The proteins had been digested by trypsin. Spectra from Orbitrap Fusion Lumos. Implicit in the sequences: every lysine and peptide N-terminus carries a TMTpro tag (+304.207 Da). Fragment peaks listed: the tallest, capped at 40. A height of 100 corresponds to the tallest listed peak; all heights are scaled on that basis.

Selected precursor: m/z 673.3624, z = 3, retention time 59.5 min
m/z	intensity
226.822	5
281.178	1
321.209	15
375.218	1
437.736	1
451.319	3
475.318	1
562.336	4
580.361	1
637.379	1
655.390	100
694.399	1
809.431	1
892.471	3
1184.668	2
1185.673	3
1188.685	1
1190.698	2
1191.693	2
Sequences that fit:
#1 GLSQ[Deamidated]GSGVAFDNEK (prob. 80%)
Peak labels:
451.32  y1+
475.32  b2+
580.36  y2+
694.40  y3+
809.43  y4+
892.47  b7+